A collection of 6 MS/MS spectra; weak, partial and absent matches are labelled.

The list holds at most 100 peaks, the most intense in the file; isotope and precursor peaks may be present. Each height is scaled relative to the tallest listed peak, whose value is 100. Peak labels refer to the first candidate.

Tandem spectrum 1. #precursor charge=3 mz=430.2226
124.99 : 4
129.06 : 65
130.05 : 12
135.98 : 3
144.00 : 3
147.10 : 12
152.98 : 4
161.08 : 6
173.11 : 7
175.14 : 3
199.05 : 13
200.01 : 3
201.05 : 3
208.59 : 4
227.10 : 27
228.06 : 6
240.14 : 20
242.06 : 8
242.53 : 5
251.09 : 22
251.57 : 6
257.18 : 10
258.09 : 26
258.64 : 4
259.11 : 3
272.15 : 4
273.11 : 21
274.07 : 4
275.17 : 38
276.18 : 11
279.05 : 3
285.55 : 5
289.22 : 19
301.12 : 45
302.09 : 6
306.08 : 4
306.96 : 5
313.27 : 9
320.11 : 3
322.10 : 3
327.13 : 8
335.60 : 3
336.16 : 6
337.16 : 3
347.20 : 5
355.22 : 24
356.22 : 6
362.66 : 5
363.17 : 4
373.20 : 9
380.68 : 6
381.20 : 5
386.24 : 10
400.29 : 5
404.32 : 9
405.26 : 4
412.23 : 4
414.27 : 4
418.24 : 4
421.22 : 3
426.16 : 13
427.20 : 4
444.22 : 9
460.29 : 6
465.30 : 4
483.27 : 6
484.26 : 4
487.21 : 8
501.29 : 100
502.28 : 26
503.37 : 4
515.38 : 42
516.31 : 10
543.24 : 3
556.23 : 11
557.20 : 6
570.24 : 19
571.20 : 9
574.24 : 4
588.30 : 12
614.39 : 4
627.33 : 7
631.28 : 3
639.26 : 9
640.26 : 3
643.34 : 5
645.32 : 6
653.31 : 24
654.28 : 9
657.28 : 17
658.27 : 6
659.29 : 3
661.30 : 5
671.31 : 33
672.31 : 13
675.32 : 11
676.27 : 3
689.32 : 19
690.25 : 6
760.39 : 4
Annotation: {"129.06": "y1-H2O", "135.98": "imm. Y", "147.10": "y1", "251.09": "b4++ or y4++", "257.18": "y2-H2O", "273.11": "a2", "275.17": "y2", "301.12": "b2", "404.32": "y3", "426.16": "b3-H2O", "427.20": "b3-H2O M+1", "444.22": "b3", "501.29": "y4", "502.28": "y4 M+1", "570.24": "b5-H2O", "571.20": "b5-H2O M+1", "588.30": "b5", "671.31": "b6-H2O", "672.31": "b6-H2O M+1", "689.32": "b6", "690.25": "b6 M+1"}
Best match: HYE[+14.0157]GSTVPEKK
Conf.: 0.75
Could also be: HYEGSTVPE[+14.0157]KK - 0.05
The doubt is over which residue is modified.

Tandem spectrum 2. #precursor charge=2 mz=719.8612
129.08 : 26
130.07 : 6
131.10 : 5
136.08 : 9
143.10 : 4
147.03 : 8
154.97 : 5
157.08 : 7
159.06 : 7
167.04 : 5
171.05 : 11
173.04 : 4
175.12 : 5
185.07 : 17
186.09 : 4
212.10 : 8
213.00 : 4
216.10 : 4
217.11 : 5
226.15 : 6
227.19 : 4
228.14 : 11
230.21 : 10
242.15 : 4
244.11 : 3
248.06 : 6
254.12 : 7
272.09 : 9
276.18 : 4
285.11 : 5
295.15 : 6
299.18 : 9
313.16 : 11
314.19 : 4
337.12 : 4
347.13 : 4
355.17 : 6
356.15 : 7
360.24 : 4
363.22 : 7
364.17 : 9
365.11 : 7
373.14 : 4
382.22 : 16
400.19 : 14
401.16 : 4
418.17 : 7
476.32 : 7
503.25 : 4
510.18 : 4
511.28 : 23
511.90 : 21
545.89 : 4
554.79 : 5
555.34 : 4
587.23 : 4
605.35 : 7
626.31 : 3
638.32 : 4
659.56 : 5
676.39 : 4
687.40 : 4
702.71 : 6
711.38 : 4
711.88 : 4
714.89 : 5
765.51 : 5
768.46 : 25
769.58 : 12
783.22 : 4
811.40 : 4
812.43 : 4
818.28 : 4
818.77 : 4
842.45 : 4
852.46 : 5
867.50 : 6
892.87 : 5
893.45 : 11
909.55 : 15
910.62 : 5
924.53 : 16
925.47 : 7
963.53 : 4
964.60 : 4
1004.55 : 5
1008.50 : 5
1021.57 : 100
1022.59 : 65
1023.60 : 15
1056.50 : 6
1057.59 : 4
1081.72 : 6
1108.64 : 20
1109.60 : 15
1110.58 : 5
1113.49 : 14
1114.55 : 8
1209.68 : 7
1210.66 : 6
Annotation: {"129.08": "b2", "136.08": "imm. Y", "212.10": "b3-H2O", "230.21": "b3", "276.18": "y2", "313.16": "b4-H2O", "363.22": "y3", "400.19": "b5-H2O", "401.16": "b5-H2O M+1", "418.17": "b5", "476.32": "y4", "511.28": "y9++", "605.35": "y5", "768.46": "y6", "769.58": "y6 M+1", "867.50": "y7", "924.53": "y8", "925.47": "y8 M+1", "963.53": "b10", "1004.55": "y9-NH3", "1021.57": "y9", "1022.59": "y9 M+1", "1108.64": "y10", "1109.60": "y10 M+1", "1209.68": "y11", "1210.66": "y11 M+1"}
Best match: GATTSPGVYELSSR[+14.0157]
Conf.: 0.55
Could also be: GATTSPGVYE[+14.0157]LSSR - 0.10
The doubt is over which residue is modified.

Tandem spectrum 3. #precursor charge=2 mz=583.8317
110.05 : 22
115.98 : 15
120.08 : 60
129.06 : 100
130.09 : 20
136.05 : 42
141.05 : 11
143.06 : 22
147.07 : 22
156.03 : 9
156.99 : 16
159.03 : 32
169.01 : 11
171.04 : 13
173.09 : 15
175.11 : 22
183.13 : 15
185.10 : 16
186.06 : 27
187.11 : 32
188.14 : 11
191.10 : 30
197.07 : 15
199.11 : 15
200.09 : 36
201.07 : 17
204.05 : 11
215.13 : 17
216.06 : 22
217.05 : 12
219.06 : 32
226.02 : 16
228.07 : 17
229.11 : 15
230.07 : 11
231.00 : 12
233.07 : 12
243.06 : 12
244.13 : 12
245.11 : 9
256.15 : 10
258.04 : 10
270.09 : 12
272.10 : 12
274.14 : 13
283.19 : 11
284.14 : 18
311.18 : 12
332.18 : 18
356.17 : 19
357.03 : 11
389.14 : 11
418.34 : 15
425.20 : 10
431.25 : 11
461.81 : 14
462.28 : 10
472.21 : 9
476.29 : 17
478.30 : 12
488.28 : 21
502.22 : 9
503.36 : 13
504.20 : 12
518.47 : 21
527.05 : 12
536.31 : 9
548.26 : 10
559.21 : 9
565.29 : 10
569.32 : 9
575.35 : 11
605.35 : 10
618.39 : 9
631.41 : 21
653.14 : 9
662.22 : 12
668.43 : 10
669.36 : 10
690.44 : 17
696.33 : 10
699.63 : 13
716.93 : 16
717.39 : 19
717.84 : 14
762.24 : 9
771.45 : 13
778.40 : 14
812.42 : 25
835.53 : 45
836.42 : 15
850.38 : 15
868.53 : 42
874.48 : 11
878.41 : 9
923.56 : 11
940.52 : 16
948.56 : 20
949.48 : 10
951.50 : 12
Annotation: {"120.08": "imm. F", "129.06": "y1-H2O", "147.07": "y1", "187.11": "y2-NH3", "191.10": "a2", "204.05": "y2", "219.06": "b2", "332.18": "b3 or y3", "389.14": "b4", "431.25": "y4", "488.28": "y5", "536.31": "b5", "631.41": "y6", "778.40": "y7", "835.53": "y8", "836.42": "y8 M+1", "948.56": "y9", "949.48": "y9 M+1"}
Best match: AFIGFE[+14.0157]GVKGK
Conf.: 0.90

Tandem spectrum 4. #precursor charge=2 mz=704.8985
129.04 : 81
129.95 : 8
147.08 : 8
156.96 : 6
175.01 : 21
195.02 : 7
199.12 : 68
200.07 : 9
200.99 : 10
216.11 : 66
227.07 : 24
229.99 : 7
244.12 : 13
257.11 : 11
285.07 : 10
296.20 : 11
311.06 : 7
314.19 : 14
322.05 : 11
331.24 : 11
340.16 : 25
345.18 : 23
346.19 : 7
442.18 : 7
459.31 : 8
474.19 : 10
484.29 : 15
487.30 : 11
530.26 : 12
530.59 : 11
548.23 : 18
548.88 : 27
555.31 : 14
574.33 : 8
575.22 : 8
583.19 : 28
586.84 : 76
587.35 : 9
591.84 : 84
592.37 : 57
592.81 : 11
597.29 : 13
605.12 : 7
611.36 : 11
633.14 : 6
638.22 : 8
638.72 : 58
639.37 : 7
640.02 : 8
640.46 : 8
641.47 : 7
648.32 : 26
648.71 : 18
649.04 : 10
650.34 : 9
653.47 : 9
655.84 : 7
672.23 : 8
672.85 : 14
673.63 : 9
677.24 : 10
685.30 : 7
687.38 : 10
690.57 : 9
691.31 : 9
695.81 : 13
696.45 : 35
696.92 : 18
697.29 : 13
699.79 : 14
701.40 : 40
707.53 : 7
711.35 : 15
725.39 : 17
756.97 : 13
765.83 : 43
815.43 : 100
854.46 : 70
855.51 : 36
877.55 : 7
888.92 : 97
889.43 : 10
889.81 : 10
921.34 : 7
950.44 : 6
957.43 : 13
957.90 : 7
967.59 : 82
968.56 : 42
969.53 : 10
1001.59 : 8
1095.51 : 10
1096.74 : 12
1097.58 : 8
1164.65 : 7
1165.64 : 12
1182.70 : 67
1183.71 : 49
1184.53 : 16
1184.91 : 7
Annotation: {"175.01": "y1", "199.12": "a2", "227.07": "b2", "257.11": "y2-NH3", "296.20": "b3-H2O", "314.19": "b3", "331.24": "y3", "442.18": "b4", "474.19": "y4", "484.29": "y8++", "555.31": "b5", "591.84": "y10++", "611.36": "y5", "695.81": "p-H2O++", "707.53": "y6-H2O", "725.39": "y6", "854.46": "y7", "855.51": "y7 M+1", "950.44": "y8-NH3", "967.59": "y8", "968.56": "y8 M+1", "1095.51": "y9", "1164.65": "y10-H2O", "1165.64": "y10-NH3", "1182.70": "y10", "1183.71": "y10 M+1"}
Best match: IISKIENHE[+14.0157]GVR
Conf.: 0.45
Could also be: IISKIE[+14.0157]NHEGVR - 0.45
The doubt is over which residue is modified.

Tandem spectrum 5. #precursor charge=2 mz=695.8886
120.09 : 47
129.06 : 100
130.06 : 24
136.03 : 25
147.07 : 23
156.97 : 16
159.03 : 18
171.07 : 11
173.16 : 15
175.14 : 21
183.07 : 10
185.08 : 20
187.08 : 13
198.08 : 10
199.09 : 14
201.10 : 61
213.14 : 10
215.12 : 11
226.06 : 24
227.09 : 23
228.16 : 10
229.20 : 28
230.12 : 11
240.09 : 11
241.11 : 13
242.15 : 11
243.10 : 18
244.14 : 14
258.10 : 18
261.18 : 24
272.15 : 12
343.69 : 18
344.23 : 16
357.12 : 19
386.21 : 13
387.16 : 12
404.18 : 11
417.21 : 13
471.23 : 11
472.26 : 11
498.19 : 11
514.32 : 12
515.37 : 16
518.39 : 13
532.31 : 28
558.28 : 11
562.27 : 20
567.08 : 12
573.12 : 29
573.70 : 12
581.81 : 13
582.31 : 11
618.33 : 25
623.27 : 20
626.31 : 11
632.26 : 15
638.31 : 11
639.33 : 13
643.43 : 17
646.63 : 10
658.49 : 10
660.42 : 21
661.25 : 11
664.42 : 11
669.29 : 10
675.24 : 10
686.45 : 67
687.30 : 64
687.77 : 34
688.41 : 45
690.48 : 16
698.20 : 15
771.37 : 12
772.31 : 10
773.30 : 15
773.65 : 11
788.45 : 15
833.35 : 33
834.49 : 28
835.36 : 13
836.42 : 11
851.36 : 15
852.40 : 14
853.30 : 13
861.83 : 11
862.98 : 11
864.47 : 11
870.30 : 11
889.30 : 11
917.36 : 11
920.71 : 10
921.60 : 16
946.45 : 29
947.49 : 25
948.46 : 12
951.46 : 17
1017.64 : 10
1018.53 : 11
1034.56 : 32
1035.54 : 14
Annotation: {"120.09": "imm. F", "129.06": "y1-H2O", "147.07": "y1", "201.10": "a2", "229.20": "b2", "261.18": "y2", "357.12": "b3", "386.21": "y3-H2O", "404.18": "y3", "471.23": "b4", "514.32": "y4-H2O", "532.31": "y4", "618.33": "b5", "643.43": "y5-NH3", "660.42": "y5", "661.25": "y5 M+1", "686.45": "p-H2O++", "687.77": "p-NH3++", "920.71": "y7", "1034.56": "y8", "1035.54": "y8 M+1"}
Best match: DLQNFLKKE[+14.0157]NK
Conf.: 0.90

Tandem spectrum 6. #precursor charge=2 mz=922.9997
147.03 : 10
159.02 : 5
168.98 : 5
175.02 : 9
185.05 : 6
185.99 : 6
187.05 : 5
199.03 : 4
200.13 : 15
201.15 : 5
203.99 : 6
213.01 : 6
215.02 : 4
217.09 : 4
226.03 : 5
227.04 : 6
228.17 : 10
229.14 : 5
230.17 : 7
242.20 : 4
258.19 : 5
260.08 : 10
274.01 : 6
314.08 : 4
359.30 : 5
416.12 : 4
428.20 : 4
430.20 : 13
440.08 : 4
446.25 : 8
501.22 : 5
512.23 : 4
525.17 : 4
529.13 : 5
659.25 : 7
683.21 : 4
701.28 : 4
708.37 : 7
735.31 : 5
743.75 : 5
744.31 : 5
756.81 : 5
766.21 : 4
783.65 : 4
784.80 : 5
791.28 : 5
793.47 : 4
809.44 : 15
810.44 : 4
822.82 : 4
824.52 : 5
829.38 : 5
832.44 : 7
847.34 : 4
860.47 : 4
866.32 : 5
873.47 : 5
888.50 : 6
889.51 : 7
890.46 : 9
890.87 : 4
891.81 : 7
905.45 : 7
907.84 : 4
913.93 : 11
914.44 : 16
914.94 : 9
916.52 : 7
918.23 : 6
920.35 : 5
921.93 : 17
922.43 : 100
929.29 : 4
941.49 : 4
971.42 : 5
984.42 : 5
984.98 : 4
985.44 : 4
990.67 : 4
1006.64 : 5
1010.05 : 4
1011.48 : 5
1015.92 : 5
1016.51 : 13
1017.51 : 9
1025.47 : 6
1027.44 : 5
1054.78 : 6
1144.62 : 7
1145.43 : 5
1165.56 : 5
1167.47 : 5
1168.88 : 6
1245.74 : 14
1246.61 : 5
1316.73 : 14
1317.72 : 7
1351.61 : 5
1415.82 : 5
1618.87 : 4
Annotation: {"147.03": "y1", "200.13": "a2", "228.17": "b2", "242.20": "y2-H2O", "260.08": "y2", "359.30": "y3", "428.20": "y4-H2O", "430.20": "b4", "446.25": "y4", "512.23": "b5-NH3", "529.13": "b5", "683.21": "b7-H2O", "701.28": "b7", "708.37": "y13++", "766.21": "y14++", "793.47": "b15++", "809.44": "y15++", "829.38": "b8", "888.50": "y8", "913.93": "p-H2O++", "1016.51": "y9", "1017.51": "y9 M+1", "1144.62": "y10", "1145.43": "y10 M+1", "1245.74": "y11", "1246.61": "y11 M+1", "1316.73": "y12", "1317.72": "y12 M+1", "1415.82": "y13"}
Best match: NLSDVATKQE[+14.0157]GLESVLK
Conf.: 0.45
Could also be: NLSDVATKQEGLE[+14.0157]SVLK - 0.45
The doubt is over which residue is modified.

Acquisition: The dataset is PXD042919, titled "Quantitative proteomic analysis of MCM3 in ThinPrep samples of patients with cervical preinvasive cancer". This sample is of Homo sapiens origin. Pilot clinical proteomics study testing whether proteins measured in residual ThinPrep cervical cytology samples (notably MCM3 and EVPL) can discriminate women with no lesion (NILM), ASC-US and low-grade lesion or worse (≥LSIL). These runs are the label-free DDA shotgun analyses of individual patient ThinPrep samples, measured in monthly batches on two Orbitrap instruments; targeted PRM was used for quantification. The proteins were cleaved with trypsin. Fragment m/z values are accurate only to about 0.5.